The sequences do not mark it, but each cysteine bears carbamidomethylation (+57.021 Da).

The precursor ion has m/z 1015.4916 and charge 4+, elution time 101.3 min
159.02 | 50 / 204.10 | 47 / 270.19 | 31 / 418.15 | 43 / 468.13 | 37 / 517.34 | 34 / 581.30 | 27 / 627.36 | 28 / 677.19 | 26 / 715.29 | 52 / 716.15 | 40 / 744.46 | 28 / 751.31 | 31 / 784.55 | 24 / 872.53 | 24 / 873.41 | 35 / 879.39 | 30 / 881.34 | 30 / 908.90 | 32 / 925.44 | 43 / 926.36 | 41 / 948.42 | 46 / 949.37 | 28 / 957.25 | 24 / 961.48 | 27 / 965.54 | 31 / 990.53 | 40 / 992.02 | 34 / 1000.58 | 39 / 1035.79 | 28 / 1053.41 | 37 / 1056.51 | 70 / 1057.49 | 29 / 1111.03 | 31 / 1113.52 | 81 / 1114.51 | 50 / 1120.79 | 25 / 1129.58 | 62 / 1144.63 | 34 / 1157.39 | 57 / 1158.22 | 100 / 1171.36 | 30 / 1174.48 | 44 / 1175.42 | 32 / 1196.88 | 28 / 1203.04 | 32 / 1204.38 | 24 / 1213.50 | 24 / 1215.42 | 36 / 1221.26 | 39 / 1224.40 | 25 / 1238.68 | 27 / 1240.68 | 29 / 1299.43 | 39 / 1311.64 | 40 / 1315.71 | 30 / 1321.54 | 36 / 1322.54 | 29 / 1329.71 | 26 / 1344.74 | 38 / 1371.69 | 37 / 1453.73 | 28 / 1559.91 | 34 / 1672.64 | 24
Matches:
#1 ERWENPLMGWASTADPLSNMVLTFSTKEDAVSFAEK isolated at M+1, 0.60
#2 ERWENPLMGWASTADPLSN(+0.98)MVLTFSTKEDAVSFAEK, 0.15
#3 ERWEN(+0.98)PLMGWASTADPLSNMVLTFSTKEDAVSFAEK, 0.10
Source protein: NADH dehydrogenase [ubiquinone] iron-sulfur protein 4, mitochondrial (NDUFS4, O43181)
Protein's organism: Homo sapiens
Neutral mass: 4057.937 Da (M+1 peak)
Interpreted peaks (first sequence):
ion	m/z
b9	1113.52
b8	1056.51
y21^2	1157.39
b5	715.29
Imm-W	159.02
b9+i	1114.51
b7	925.44
y12	1311.64
y25^2	1344.74
y22^2	1215.42
y14	1559.91
y7	751.31
b8+i	1057.49
y5	581.30
y31^2 or y15	1672.64

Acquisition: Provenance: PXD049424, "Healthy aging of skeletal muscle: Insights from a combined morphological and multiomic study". Material from Homo sapiens was analysed. Sample conditions: material: skeletal muscle biopsy; clinical group: healthy (no neuromuscular disorder); extract: whole tissue protein lysate, tryptic digest. The protease here was trypsin. Mass spectrometer Orbitrap Fusion Lumos, fragmentation HCD. Fragment tolerance: 0.5 m/z.